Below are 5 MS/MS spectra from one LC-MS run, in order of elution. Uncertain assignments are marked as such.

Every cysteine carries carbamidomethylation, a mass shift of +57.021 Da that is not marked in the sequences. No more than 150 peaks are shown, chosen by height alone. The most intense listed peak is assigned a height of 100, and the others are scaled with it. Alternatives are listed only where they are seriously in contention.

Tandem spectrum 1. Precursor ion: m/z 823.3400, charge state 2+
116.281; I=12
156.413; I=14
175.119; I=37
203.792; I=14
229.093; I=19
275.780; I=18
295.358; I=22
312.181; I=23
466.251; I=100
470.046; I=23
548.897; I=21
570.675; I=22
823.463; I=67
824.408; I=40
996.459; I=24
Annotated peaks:
y(4)	466.251
y(1)	175.119
y(2)	312.181
b(2)	229.093
Call: NNNCFNCQQPGHR 90%
Bonds covered: 4 of 12 | Measured neutral mass: 1644.665 Da | Order not shown by the fragments: N3-Q9, P10-G11

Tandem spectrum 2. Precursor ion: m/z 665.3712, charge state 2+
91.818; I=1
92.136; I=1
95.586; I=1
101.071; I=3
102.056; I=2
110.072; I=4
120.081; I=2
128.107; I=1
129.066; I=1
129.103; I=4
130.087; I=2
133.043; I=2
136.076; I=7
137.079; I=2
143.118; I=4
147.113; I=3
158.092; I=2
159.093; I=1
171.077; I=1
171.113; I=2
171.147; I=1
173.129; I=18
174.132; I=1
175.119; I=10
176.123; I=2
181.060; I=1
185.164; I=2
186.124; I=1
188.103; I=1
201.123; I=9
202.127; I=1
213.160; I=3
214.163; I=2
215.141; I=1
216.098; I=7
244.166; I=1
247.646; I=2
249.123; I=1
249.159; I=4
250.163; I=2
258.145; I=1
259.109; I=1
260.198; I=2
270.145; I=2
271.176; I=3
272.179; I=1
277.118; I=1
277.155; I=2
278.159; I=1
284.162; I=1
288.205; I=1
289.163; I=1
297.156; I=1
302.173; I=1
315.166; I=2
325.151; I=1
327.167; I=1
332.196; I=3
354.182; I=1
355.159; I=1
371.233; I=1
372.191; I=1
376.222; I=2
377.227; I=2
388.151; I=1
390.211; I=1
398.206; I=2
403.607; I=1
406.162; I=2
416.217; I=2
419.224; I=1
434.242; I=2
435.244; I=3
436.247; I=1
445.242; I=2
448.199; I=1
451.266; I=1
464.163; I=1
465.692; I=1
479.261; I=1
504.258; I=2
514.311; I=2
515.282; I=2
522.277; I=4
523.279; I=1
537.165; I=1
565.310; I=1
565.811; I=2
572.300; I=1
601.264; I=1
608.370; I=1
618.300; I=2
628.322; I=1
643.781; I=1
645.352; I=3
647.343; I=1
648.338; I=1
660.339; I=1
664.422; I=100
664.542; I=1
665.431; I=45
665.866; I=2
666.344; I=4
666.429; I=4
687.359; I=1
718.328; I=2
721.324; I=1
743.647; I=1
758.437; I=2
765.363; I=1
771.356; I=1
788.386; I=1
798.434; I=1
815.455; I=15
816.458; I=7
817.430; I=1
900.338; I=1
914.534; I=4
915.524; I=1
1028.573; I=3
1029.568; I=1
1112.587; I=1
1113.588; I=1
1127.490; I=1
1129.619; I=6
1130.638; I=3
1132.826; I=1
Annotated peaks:
a(2)	173.129
y(7)	815.455
b(2)	201.123
y(7) M+1	816.458
y(10)	1129.619
y(1)-18	129.103
y(8)	914.534
y(1)	147.113
y(5)	645.352
y(9)	1028.573
internal VTN	315.166
y(4)	514.311
y(6)	758.437
y(10)^2 M+1	565.811
y(1)-17	130.087
b(4)	416.217
b(4)-18	398.206
b(5)	515.282
y(7)-17	798.434
y(10)^2	565.310
b(3)-18	284.162
y(2)	244.166
y(9) M+1	1029.568
y(10)-17 M+1	1113.588
internal TNVG	372.191
internal VTN-18	297.156
y(10)-17	1112.587
b(3)	302.173
y(5)-17	628.322
a(2) M+1	174.132
b(2) M+1	202.127
b(6)	572.300
Call: TVTNVGLMNRPK 99%
Bonds covered: 9 of 11 | Measured neutral mass: 1328.728 Da | Order not shown by the fragments: T1-V2, N9-R10

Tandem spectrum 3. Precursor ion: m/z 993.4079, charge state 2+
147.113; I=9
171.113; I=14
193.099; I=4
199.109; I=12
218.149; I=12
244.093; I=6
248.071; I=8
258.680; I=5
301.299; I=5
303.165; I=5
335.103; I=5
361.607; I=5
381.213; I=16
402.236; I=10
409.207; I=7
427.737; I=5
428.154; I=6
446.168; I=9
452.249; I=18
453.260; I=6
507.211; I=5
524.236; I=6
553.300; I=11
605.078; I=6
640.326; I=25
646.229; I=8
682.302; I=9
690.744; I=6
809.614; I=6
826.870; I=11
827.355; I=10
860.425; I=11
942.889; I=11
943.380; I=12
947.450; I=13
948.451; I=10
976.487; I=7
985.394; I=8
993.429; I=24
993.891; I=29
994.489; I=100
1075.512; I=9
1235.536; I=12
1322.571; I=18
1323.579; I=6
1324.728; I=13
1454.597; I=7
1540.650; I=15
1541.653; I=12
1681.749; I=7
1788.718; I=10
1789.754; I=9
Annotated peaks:
y(6)	640.326
y(12)	1322.571
y(4)	452.249
y(3)	381.213
y(14)	1540.650
a(2)	171.113
y(9)	947.450
y(2)	218.149
b(2)	199.109
y(11)	1235.536
y(14) M+1	1541.653
y(8)	860.425
y(5)	553.300
y(17)^2	942.889
y(9) M+1	948.451
b(4)	446.168
y(10)	1075.512
y(1)	147.113
b(6)-18	646.229
internal SC	248.071
y(12) M+1	1323.579
b(4)-18	428.154
internal SCS	335.103
Call: TPSCSMSCQSGYSTAYAK 99%
Bonds covered: 14 of 17 | Measured neutral mass: 1984.801 Da | Order not shown by the fragments: S3-C4, S5-M6, G11-Y12

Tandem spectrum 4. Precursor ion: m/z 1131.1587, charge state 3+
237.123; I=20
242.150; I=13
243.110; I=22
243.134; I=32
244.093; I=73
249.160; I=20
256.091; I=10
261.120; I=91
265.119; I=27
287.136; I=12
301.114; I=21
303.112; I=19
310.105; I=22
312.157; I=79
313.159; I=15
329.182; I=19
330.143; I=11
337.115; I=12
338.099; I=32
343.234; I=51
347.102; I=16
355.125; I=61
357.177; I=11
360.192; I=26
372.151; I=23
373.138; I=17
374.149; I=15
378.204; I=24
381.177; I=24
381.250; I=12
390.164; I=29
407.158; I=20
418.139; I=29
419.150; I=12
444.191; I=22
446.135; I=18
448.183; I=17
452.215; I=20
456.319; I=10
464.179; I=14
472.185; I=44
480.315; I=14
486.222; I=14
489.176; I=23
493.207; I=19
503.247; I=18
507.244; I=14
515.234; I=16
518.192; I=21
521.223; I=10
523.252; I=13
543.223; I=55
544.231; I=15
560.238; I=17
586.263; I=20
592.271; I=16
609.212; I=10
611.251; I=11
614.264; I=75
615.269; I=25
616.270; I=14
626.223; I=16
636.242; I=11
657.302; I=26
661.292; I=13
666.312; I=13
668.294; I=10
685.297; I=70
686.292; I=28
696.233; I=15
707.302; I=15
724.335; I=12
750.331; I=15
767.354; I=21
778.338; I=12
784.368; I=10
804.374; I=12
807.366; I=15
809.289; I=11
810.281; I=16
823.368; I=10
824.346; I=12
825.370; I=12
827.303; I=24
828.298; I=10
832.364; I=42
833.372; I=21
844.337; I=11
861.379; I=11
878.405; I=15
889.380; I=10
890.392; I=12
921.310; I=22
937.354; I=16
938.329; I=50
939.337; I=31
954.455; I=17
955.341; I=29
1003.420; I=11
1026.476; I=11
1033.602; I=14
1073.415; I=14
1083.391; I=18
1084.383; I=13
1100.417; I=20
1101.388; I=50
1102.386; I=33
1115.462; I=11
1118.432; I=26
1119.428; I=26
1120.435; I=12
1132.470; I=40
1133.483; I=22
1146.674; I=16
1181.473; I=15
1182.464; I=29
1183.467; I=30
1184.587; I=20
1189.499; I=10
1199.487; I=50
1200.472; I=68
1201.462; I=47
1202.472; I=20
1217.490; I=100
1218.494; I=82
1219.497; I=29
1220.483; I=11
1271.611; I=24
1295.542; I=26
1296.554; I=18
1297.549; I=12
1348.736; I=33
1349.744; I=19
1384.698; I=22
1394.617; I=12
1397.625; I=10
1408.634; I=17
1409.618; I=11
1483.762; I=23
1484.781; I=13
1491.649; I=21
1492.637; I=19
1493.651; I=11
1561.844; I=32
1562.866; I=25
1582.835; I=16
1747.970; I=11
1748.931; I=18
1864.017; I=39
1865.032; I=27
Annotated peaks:
b(10)	1217.490
y(2)	261.120
b(10) M+1	1218.494
internal PVD	312.157
internal PVDCAA	614.264
y(2)-17	244.093
b(10)-17	1200.472
internal PVDCA	543.223
b(8)-17	938.329
b(9)-17	1101.388
b(10)-18	1199.487
internal PVDC	472.185
b(9)-17 M+1	1102.386
b(8)-17 M+1	939.337
b(8)	955.341
internal DCAA	418.139
b(10) M+2	1219.497
y(3)	390.164
b(9)	1118.432
b(9) M+1	1119.428
internal YVP	360.192
internal PVDCAA M+1	615.269
internal YIT	378.204
b(7)	827.303
y(3)-18	372.151
y(2)-18	243.110
internal GNE	301.114
y(6)	767.354
b(9)-18	1100.417
internal NEY	407.158
internal CAA	303.112
internal YSNQ	493.207
b(4)-17	446.135
y(4)	503.247
internal FGNE	448.183
y(3)-17	373.138
b(8)-18	937.354
b(7)-17	810.281
internal DCA	347.102
b(5)	626.223
b(6)-17	696.233
internal PVD M+1	313.159
internal PVDCA M+1	544.231
y(6)-17	750.331
internal CAAA	374.149
internal GNEY	464.179
y(4)-17	486.222
internal PVDCAA M+2	616.270
internal EYIT	507.244
y(5)	666.312
b(9) M+2	1120.435
internal IEN	357.177
b(7)-18	809.289
y(8)-17	1026.476
internal SNQ	330.143
a(10)	1189.499
Call: QSSCYSNQYVPVDCAAAFGNEYITYIENQ 90%
Bonds covered: 10 of 28 | Measured neutral mass: 3390.454 Da | Order not shown by the fragments: Q1-Y5, S6-N7, P11-I23, N28-Q29

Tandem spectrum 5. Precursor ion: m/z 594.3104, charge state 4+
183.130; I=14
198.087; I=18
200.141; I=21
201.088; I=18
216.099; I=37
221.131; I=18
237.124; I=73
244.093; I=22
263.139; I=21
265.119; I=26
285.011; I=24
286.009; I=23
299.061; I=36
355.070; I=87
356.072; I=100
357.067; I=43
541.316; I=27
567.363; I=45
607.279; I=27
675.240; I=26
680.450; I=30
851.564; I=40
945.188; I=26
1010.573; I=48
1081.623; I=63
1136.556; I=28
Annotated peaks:
a(2)	237.124
y(10)	1081.623
y(9)	1010.573
y(5)	567.363
y(6)	680.450
y(10)^2	541.316
b(2)	265.119
Call: TYSQVATDAENLACGLLHLGLK 60%
Measured neutral mass: 2373.212 Da

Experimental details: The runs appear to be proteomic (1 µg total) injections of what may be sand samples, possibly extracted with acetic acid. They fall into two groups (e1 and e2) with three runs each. The digesting enzyme was trypsin. Tandem mass spectra were obtained by HCD.